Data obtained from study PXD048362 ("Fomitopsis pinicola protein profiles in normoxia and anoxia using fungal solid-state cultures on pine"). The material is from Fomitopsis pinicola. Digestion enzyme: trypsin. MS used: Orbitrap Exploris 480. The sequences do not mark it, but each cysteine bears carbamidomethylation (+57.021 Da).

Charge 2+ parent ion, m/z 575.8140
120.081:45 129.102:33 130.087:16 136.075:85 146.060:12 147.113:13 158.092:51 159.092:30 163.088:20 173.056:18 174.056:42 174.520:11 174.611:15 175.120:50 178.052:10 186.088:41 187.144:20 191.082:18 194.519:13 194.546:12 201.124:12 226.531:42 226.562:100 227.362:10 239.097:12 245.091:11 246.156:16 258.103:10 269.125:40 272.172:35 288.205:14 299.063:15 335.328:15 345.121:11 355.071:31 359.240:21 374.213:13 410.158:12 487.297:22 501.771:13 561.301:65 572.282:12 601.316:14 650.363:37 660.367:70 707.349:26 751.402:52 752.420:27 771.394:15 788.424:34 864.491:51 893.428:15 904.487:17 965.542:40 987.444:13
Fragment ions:
175.120 y1+ +R
374.213 y4+ +AAG
487.297 y5+ +L
650.363 y6+ +Y
751.402 y7+ +T
864.491 y8+ +L
965.542 y9+ +T
186.088 b2+ +NA
269.125 b3-H2O+
158.092 a2+
136.075 Imm-Y
Candidate: NATLTYLAAGR
Reliability: secure, 99%
Other contenders: none
Modifications: none
Precursor mass error: -0.7 ppm
Backbone bonds with an ion: 7 of 10
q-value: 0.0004
Order not shown by the fragments: N1-A2, A8-G10